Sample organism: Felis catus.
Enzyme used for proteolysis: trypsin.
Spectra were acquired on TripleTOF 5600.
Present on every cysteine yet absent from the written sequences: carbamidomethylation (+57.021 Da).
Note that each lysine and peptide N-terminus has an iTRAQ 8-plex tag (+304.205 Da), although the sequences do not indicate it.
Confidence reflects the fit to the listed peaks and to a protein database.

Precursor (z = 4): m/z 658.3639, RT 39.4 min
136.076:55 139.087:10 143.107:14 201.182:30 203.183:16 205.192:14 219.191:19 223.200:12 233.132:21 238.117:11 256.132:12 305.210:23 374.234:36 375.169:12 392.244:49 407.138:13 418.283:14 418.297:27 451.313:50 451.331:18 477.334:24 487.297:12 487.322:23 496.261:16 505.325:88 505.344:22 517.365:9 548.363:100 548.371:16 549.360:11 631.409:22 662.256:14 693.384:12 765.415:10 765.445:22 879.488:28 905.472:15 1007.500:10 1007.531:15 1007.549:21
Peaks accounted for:
* 136.076 = immonium Y
* 375.169 = int PYN
* 392.244 = b1
* 451.313 = y1
* 477.334 = a2
* 487.322 = b2-H2O
* 505.325 = b2
* 548.371 = y2
* 765.445 = b4
* 879.488 = b5
* 1007.549 = b6
Top candidate: SLPYNQPGTCYTLVALPK (highly likely)
Modified residues: only the fixed ones; Monoisotopic mass: 2629.4399 Da; Precursor mass error: -5.1 ppm; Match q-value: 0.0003; Protein: Coatomer subunit gamma (COPG1, A0ABI7WWC1); Protein positions: 697-714; Taxon: Felis catus